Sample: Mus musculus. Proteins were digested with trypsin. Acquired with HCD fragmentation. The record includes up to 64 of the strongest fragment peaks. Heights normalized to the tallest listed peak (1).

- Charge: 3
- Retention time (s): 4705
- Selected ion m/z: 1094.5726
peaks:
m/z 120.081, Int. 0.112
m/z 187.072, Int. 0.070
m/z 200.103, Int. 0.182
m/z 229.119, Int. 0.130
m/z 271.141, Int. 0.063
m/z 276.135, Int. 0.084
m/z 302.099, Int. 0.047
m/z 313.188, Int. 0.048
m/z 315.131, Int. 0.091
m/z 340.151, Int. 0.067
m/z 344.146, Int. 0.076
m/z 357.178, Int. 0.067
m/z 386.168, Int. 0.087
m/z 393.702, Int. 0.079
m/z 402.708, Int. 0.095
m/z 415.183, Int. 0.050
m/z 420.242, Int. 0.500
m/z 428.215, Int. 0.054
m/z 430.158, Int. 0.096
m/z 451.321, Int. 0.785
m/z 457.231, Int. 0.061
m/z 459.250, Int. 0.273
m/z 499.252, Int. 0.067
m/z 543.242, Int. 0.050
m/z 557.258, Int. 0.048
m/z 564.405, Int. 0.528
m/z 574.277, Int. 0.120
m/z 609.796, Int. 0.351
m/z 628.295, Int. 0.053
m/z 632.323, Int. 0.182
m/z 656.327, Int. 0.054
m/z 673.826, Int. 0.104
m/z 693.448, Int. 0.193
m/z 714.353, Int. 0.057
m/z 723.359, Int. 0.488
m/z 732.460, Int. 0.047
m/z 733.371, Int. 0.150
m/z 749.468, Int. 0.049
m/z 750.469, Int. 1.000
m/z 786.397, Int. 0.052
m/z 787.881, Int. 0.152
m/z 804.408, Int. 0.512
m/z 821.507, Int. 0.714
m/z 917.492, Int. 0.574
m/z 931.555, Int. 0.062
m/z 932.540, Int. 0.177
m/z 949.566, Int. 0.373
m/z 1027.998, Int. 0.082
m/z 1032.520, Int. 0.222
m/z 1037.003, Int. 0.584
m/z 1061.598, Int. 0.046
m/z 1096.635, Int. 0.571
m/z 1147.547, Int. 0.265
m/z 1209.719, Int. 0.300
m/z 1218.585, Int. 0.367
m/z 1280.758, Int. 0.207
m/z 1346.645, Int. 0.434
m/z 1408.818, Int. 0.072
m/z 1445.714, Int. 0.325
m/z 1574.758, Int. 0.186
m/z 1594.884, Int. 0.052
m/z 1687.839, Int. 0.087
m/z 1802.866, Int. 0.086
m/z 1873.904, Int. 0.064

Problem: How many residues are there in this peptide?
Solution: The peptide has 25 residues.

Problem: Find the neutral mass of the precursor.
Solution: 3280.696 Da, found by subtracting 1.00728 from the m/z and multiplying the difference by 3.

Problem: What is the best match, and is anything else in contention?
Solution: (+304.21)-DPDTAIDDAQVELDAQALFQAGELK(+304.21)
Probability: 99%
Other candidates: nothing close

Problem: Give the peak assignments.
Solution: 120.081 imm(F), 187.072 int. DA, 200.103 int. AQ, 229.119 int. ID, 271.141 int. AQA, 276.135 int. FQ, 302.099 int. DDA, 313.188 int. QAL, 315.131 int. DAQ, 344.146 int. IDD, 357.178 int. QVE, 386.168 int. DAQA, 415.183 int. AIDD, 420.242 b1, 428.215 int. AQVE, 430.158 int. DDAQ, 451.321 y1, 457.231 int. VELD, 564.405 y2, 632.323 b3, 693.448 y3, 732.460 y4-18, 733.371 b4, 750.469 y4, 786.397 b5-18, 804.408 b5, 821.507 y5, 917.492 b6, 931.555 y6-18, 932.540 y6-17, 949.566 y6, 1032.520 b7, 1096.635 y7, 1147.547 b8, 1209.719 y8, 1218.585 b9, 1280.758 y9, 1346.645 b10, 1408.818 y10, 1445.714 b11, 1574.758 b12, 1594.884 y12, 1687.839 b13, 1802.866 b14, 1873.904 b15